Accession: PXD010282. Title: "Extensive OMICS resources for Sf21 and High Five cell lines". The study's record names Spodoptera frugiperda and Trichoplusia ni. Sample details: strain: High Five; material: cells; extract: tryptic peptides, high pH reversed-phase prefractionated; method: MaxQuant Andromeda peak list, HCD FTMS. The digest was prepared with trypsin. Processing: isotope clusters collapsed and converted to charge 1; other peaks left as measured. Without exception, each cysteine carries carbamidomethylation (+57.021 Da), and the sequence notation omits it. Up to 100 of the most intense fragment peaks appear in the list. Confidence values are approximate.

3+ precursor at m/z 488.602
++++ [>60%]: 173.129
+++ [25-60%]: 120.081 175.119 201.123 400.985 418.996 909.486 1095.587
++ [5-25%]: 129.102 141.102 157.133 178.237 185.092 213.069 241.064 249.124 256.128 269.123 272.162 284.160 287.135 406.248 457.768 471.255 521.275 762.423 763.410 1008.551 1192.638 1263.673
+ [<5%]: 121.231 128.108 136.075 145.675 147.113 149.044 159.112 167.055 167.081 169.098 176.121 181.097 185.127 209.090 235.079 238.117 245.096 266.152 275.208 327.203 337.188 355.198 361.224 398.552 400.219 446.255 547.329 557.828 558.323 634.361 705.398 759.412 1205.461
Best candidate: SIAPSVFGAIDMKK
Est. probability: 0.99
Modifications: none
Bond coverage: 12 of 13
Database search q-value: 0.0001
Observed mass: 1462.784 Da
Peak assignments: imm(F) (120.081) | y1-H2O (129.102) | AP-CO internal (141.102) | y1 (147.113) | IA-CO internal (157.133) | PS-H2O internal (167.081) | AP internal (169.098) | a2 (173.129) | PS internal (185.092) | IA internal (185.127) | b2 (201.123) | APS-H2O internal (238.117) | APS internal (256.128) | PSV-H2O internal (266.152) | b3 (272.162) | y2 (275.208) | PSV internal (284.160) | APSV internal (355.198) | y3 (406.248) | y4 (521.275) | y5 (634.361) | y6 (705.398) | b8 (759.412) | y7 (762.423) | y8 (909.486) | y9 (1008.551) | y10 (1095.587) | y11 (1192.638) | y12 (1263.673)